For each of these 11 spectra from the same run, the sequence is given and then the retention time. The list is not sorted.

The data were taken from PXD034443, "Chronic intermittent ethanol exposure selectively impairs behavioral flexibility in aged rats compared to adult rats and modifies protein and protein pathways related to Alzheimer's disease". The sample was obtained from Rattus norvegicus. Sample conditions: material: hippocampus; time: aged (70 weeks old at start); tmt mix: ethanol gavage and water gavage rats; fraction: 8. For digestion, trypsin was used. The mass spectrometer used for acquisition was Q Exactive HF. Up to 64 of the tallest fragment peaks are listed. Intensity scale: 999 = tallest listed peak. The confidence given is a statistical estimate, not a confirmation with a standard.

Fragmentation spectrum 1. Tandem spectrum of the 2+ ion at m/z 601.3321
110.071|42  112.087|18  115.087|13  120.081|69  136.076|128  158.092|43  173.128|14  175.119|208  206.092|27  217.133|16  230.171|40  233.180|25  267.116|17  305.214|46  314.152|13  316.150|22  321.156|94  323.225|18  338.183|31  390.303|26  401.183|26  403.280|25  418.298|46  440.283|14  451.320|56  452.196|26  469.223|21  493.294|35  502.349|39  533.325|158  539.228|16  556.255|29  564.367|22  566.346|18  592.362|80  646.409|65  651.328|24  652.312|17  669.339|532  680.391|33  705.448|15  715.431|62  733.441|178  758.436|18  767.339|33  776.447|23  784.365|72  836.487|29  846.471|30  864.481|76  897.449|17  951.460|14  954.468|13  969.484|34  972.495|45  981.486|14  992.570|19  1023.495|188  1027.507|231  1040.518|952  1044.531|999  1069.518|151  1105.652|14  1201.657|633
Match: [TMTpro]-IDLSMYR
ID confidence: confident, 99%
Fragment annotation:
m/z 112.087: imm(R-17)
m/z 136.076: imm(Y)
m/z 158.092: y1-17
m/z 175.119: y1
m/z 305.214: intact tag
m/z 316.150: internal DLS
m/z 321.156: y2-17
m/z 338.183: y2
m/z 390.303: a1
m/z 418.298: b1
m/z 452.196: y3-17
m/z 469.223: y3
m/z 533.325: b2
m/z 539.228: y4-17
m/z 556.255: y4
m/z 646.409: b3
m/z 651.328: y5-18
m/z 652.312: y5-17
m/z 669.339: y5
m/z 705.448: a4
m/z 715.431: b4-18
m/z 733.441: b4
m/z 767.339: y6-17
m/z 784.365: y6
m/z 836.487: a5
m/z 846.471: b5-18
m/z 864.481: b5
m/z 1201.657: precursor
Elution time: 65.6 minutes

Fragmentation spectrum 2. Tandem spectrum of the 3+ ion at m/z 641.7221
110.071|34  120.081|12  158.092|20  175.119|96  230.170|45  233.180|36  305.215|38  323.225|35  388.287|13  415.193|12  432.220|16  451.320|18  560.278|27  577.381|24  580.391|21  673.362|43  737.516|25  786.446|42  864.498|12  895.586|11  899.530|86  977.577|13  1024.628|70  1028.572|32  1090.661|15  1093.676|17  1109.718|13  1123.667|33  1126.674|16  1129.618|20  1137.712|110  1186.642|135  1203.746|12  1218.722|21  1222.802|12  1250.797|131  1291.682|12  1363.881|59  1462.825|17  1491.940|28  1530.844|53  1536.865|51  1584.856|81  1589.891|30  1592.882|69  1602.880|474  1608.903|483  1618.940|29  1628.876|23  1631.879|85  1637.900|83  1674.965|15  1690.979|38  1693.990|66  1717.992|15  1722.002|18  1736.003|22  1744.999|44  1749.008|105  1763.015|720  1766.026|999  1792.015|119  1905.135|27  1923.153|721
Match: [TMTpro]-K[TMTpro]GTELLLQQER
ID confidence: confident, 99%
Fragment annotation:
m/z 158.092: y1-17
m/z 175.119: y1
m/z 305.215: intact tag
m/z 415.193: y3-17
m/z 432.220: y3
m/z 560.278: y4
m/z 673.362: y5
m/z 737.516: b1
m/z 786.446: y6
m/z 895.586: b3
m/z 899.530: y7
m/z 1024.628: b4
m/z 1028.572: y8
m/z 1109.718: a5
m/z 1129.618: y9
m/z 1137.712: b5
m/z 1186.642: y10
m/z 1222.802: a6
m/z 1250.797: b6
m/z 1363.881: b7
m/z 1491.940: b8
m/z 1923.153: precursor
Elution time: 49.8 minutes

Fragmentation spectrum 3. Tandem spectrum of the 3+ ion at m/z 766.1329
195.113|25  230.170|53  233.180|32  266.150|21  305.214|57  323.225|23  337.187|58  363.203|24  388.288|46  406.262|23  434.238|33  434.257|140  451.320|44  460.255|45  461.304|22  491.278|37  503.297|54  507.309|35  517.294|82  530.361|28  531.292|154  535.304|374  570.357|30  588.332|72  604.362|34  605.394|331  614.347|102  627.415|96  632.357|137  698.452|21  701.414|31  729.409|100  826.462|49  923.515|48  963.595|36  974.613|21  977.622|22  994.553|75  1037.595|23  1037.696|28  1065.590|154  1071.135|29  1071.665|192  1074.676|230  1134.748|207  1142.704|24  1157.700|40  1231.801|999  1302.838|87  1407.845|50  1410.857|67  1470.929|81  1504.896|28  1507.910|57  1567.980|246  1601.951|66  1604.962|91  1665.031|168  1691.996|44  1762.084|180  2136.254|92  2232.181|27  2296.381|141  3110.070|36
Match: [TMTpro]-ETPPPPAAPPK[TMTpro]PGK[TMTpro]
ID confidence: confident, 99%
Fragment annotation:
m/z 195.113: internal PP
m/z 266.150: internal PPA
m/z 305.214: intact tag
m/z 337.187: internal PPAA
m/z 363.203: internal PPPA
m/z 406.262: a1
m/z 434.238: internal PPPAA
m/z 434.257: b1
m/z 451.320: y1
m/z 460.255: internal PPPPA
m/z 507.309: a2
m/z 517.294: b2-18
m/z 530.361: internal PK[TMTpro]
m/z 531.292: internal PPPPAA
m/z 535.304: b2
m/z 604.362: a3
m/z 605.394: y3
m/z 614.347: b3-18
m/z 627.415: internal PPK[TMTpro]
m/z 632.357: b3
m/z 698.452: internal APPK[TMTpro]
m/z 701.414: a4
m/z 729.409: b4
m/z 826.462: b5
m/z 923.515: b6
m/z 994.553: b7
m/z 1037.595: a8
m/z 1037.696: y4
m/z 1065.590: b8
m/z 1134.748: y5
m/z 1231.801: y6
m/z 1302.838: y7
m/z 1470.929: y9
m/z 1567.980: y10
m/z 1665.031: y11
m/z 1691.996: b11
m/z 1762.084: y12
m/z 2296.381: precursor
Elution time: 45.0 minutes

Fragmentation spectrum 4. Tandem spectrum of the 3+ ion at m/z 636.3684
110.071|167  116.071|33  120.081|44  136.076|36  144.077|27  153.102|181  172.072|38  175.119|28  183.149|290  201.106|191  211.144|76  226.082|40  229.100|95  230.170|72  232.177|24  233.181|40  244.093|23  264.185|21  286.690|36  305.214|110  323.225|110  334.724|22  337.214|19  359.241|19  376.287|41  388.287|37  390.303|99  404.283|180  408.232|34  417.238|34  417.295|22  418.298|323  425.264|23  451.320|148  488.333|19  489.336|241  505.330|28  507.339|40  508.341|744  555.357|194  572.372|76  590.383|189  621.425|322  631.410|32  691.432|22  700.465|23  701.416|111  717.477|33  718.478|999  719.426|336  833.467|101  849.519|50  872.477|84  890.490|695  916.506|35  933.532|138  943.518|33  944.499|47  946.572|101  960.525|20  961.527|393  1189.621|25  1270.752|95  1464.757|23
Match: [TMTpro]-IATENGAPMPLGK[TMTpro]
ID confidence: confident, 99%
Fragment annotation:
m/z 144.077: internal NG-28
m/z 172.072: internal NG
m/z 183.149: internal PL-28
m/z 201.106: internal PM-28
m/z 211.144: internal PL
m/z 226.082: internal EN-18
m/z 229.100: internal PM
m/z 244.093: internal EN
m/z 305.214: intact tag
m/z 390.303: a1
m/z 418.298: b1
m/z 425.264: y5(2+)
m/z 451.320: y1
m/z 489.336: b2
m/z 508.341: y2
m/z 572.372: b3-18
m/z 590.383: b3
m/z 621.425: y3
m/z 691.432: a4
m/z 700.465: y4-18
m/z 701.416: b4-18
m/z 718.478: y4
m/z 719.426: b4
m/z 833.467: b5
m/z 849.519: y5
m/z 872.477: b6-18
m/z 890.490: b6
m/z 933.532: a7
m/z 943.518: b7-18
m/z 944.499: b7-17
m/z 946.572: y6
m/z 961.527: b7
m/z 1189.621: b9
Elution time: 66.5 minutes

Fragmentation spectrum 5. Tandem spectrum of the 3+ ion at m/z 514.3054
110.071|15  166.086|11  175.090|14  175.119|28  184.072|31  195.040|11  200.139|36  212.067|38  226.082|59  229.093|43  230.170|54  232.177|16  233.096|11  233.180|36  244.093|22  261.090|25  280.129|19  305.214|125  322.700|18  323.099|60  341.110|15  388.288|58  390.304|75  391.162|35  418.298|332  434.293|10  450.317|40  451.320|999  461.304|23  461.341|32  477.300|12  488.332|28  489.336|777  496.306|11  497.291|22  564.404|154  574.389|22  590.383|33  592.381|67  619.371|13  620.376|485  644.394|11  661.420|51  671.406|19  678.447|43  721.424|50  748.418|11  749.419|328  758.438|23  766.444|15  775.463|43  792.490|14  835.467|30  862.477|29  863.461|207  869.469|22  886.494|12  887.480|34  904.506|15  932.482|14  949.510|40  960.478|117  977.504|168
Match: [TMTpro]-LAMENNIK[TMTpro]
ID confidence: confident, 99%
Fragment annotation:
m/z 226.082: internal EN-18
m/z 229.093: internal NN
m/z 233.096: internal ME-28
m/z 244.093: internal EN
m/z 261.090: internal ME
m/z 305.214: intact tag
m/z 390.304: a1
m/z 418.298: b1
m/z 434.293: y1-17
m/z 451.320: y1
m/z 461.341: a2
m/z 489.336: b2
m/z 564.404: y2
m/z 592.381: a3
m/z 620.376: b3
m/z 661.420: y3-17
m/z 678.447: y3
m/z 721.424: a4
m/z 749.419: b4
m/z 775.463: y4-17
m/z 792.490: y4
m/z 835.467: a5
m/z 863.461: b5
m/z 904.506: y5-17
m/z 949.510: a6
m/z 960.478: b6-17
m/z 977.504: b6
Elution time: 56.9 minutes

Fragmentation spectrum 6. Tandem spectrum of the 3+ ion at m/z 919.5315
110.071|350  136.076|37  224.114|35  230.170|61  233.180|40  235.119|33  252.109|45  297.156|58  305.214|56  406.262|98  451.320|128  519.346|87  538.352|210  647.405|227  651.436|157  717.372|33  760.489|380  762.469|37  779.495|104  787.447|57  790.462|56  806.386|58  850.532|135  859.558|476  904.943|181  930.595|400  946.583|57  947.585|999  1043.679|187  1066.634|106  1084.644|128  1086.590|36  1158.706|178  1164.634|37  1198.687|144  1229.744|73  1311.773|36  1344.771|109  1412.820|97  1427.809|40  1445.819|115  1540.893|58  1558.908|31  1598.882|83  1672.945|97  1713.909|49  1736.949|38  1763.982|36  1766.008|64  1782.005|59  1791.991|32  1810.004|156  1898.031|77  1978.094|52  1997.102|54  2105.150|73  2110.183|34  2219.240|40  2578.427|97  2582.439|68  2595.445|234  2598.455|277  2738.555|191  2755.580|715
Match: [TMTpro]-TLQLVALDADTINHPAQLSK[TMTpro]
ID confidence: confident, 99%
Fragment annotation:
m/z 110.071: imm(H)
m/z 224.114: internal NH-28
m/z 235.119: internal HP
m/z 252.109: internal NH
m/z 297.156: internal PAQ
m/z 305.214: intact tag
m/z 406.262: b1
m/z 451.320: y1
m/z 519.346: b2
m/z 538.352: y2
m/z 647.405: b3
m/z 651.436: y3
m/z 760.489: b4
m/z 762.469: y4-17
m/z 779.495: y4
m/z 850.532: y5
m/z 859.558: b5
m/z 930.595: b6
m/z 947.585: y6
m/z 1043.679: b7
m/z 1066.634: y7-18
m/z 1084.644: y7
m/z 1158.706: b8
m/z 1198.687: y8
m/z 1229.744: b9
m/z 1311.773: y9
m/z 1344.771: b10
m/z 1412.820: y10
m/z 1427.809: b11-18
m/z 1445.819: b11
m/z 1540.893: b12-18
m/z 1558.908: b12
m/z 1598.882: y12
m/z 1672.945: b13
m/z 1713.909: y13
m/z 1782.005: a14
m/z 1791.991: b14-18
m/z 1810.004: b14
m/z 1898.031: y15
m/z 1978.094: b16
m/z 1997.102: y16
m/z 2110.183: y17
m/z 2219.240: b18
Elution time: 80.2 minutes

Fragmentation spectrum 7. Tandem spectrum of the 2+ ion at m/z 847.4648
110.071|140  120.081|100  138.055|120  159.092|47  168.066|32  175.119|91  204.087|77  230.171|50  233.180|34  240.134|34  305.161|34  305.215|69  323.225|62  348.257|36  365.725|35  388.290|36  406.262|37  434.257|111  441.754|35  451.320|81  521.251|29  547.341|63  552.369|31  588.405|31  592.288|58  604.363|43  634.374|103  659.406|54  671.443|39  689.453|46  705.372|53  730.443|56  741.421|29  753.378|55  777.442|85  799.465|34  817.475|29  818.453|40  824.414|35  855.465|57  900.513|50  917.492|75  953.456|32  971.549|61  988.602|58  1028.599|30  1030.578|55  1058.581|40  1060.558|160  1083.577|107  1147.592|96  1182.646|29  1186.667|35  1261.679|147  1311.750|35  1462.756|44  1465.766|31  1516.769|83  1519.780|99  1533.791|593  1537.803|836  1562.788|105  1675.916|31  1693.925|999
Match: [TMTpro]-ELSPGELVGWFR
ID confidence: confident, 99%
Fragment annotation:
m/z 120.081: imm(F)
m/z 159.092: imm(W)
m/z 175.119: y1
m/z 305.161: y2-17
m/z 305.215: intact tag
m/z 406.262: a1
m/z 434.257: b1
m/z 547.341: b2
m/z 634.374: b3
m/z 777.442: y6
m/z 917.492: b6
m/z 1030.578: b7
m/z 1060.558: y9
m/z 1147.592: y10
m/z 1186.667: b9
m/z 1693.925: precursor
Elution time: 94.0 minutes

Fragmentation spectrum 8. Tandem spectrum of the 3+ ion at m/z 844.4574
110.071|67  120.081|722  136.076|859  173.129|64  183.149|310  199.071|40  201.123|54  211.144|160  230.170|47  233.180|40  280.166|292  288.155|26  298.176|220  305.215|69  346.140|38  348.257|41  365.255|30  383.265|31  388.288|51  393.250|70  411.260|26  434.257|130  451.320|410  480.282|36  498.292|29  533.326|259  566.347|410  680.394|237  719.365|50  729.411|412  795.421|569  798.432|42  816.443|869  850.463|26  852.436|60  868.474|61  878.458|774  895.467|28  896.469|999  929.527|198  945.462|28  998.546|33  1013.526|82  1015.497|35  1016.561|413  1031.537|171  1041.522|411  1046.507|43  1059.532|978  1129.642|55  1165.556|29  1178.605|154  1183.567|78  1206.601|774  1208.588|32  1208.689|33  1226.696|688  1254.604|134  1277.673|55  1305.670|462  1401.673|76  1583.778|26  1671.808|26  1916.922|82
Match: [TMTpro]-EVFDTYFVPISISYDK[TMTpro]
ID confidence: confident, 99%
Fragment annotation:
m/z 120.081: imm(F)
m/z 136.076: imm(Y)
m/z 173.129: internal IS-28
m/z 183.149: internal PI-28
m/z 201.123: internal IS
m/z 211.144: internal PI
m/z 280.166: internal PIS-18
m/z 288.155: internal SIS
m/z 298.176: internal PIS
m/z 305.215: intact tag
m/z 411.260: internal PISI
m/z 434.257: b1
m/z 451.320: y1
m/z 498.292: internal PISIS
m/z 533.326: b2
m/z 566.347: y2
m/z 680.394: b3
m/z 729.411: y3
m/z 795.421: b4
m/z 798.432: y4-18
m/z 816.443: y4
m/z 868.474: a5
m/z 878.458: b5-18
m/z 896.469: b5
m/z 929.527: y5
m/z 998.546: y6-18
m/z 1016.561: y6
m/z 1031.537: a6
m/z 1041.522: b6-18
m/z 1059.532: b6
m/z 1129.642: y7
m/z 1178.605: a7
m/z 1206.601: b7
m/z 1208.689: y8-18
m/z 1226.696: y8
m/z 1277.673: a8
m/z 1305.670: b8
Elution time: 98.9 minutes

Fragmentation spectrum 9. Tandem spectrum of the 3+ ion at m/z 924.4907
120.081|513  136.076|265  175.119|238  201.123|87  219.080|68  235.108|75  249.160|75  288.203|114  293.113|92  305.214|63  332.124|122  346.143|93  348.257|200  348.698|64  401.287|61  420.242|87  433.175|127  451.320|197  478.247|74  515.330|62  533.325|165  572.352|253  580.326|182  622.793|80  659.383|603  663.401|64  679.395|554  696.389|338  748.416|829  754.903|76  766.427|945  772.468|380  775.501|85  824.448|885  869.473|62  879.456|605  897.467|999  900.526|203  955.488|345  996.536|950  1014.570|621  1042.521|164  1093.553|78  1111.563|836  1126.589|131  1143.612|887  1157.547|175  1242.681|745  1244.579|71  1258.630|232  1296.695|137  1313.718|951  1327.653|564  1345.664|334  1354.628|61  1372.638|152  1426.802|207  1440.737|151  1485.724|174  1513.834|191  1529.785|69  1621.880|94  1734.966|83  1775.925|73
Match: [TMTpro]-STSVSMVDFSIAVENQLSGNLLR
ID confidence: confident, 99%
Fragment annotation:
m/z 120.081: imm(F)
m/z 175.119: y1
m/z 201.123: internal SI
m/z 219.080: internal SM
m/z 235.108: internal FS
m/z 288.203: y2
m/z 305.214: intact tag
m/z 346.143: internal MVD
m/z 401.287: y3
m/z 433.175: internal SMVD
m/z 515.330: y4
m/z 572.352: y5
m/z 580.326: b3
m/z 659.383: y6
m/z 679.395: b4
m/z 748.416: b5-18
m/z 766.427: b5
m/z 772.468: y7
m/z 869.473: a6
m/z 879.456: b6-18
m/z 897.467: b6
m/z 900.526: y8
m/z 996.536: b7
m/z 1014.570: y9
m/z 1093.553: b8-18
m/z 1111.563: b8
m/z 1126.589: y10-17
m/z 1143.612: y10
m/z 1242.681: y11
m/z 1258.630: b9
m/z 1296.695: y12-17
m/z 1313.718: y12
m/z 1327.653: b10-18
m/z 1345.664: b10
m/z 1426.802: y13
m/z 1440.737: b11-18
m/z 1513.834: y14
m/z 1529.785: b12
m/z 1775.925: y16
Elution time: 103.5 minutes

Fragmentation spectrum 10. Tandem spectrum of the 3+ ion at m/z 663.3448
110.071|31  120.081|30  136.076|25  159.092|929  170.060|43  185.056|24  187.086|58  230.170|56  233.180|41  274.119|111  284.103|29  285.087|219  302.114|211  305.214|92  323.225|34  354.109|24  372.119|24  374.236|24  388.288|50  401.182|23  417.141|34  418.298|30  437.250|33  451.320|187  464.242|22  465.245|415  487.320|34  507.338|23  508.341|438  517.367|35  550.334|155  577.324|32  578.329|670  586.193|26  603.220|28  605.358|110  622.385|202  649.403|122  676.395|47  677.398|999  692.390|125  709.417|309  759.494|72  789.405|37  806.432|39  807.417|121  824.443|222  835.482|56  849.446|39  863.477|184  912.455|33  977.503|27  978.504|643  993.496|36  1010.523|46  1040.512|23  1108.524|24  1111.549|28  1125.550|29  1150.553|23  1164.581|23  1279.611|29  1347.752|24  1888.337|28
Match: [TMTpro]-C[Carbamidomethyl]IVWDWDSNGK[TMTpro]
ID confidence: confident, 99%
Fragment annotation:
m/z 159.092: imm(W)
m/z 274.119: internal WD-28
m/z 302.114: internal WD
m/z 305.214: intact tag
m/z 401.182: internal VWD
m/z 417.141: internal DWD
m/z 437.250: a1
m/z 451.320: y1
m/z 465.245: b1
m/z 508.341: y2
m/z 550.334: a2
m/z 578.329: b2
m/z 603.220: internal WDWD
m/z 605.358: y3-17
m/z 622.385: y3
m/z 649.403: a3
m/z 677.398: b3
m/z 692.390: y4-17
m/z 709.417: y4
m/z 806.432: y5-18
m/z 807.417: y5-17
m/z 824.443: y5
m/z 835.482: a4
m/z 863.477: b4
m/z 978.504: b5
m/z 993.496: y6-17
m/z 1010.523: y6
m/z 1108.524: y7-17
m/z 1125.550: y7
m/z 1164.581: b6
m/z 1279.611: b7
Elution time: 80.7 minutes

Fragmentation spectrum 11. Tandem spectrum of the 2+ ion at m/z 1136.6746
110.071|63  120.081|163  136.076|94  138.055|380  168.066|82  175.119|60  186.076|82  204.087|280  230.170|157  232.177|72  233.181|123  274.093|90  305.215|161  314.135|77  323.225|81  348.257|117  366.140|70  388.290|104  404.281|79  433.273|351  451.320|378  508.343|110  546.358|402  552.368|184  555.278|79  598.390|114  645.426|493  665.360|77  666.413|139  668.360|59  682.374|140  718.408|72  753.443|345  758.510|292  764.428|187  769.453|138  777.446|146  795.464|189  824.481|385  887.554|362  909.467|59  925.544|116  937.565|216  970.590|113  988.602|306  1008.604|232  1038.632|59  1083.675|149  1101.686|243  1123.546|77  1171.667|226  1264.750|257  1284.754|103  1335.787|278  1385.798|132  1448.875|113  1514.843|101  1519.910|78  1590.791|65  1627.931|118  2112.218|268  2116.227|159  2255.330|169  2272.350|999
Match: [TMTpro]-QLVLETLYALASNTK[TMTpro]
ID confidence: confident, 99%
Fragment annotation:
m/z 136.076: imm(Y)
m/z 305.215: intact tag
m/z 433.273: b1
m/z 451.320: y1
m/z 546.358: b2
m/z 552.368: y2
m/z 645.426: b3
m/z 666.413: y3
m/z 753.443: y4
m/z 758.510: b4
m/z 824.481: y5
m/z 887.554: b5
m/z 937.565: y6
m/z 970.590: b6-18
m/z 988.602: b6
m/z 1008.604: y7
m/z 1083.675: b7-18
m/z 1101.686: b7
m/z 1171.667: y8
m/z 1264.750: b8
m/z 1284.754: y9
m/z 1335.787: b9
m/z 1385.798: y10
m/z 1448.875: b10
m/z 1514.843: y11
m/z 1519.910: b11
m/z 1627.931: y12
m/z 2272.350: precursor
Elution time: 104.9 minutes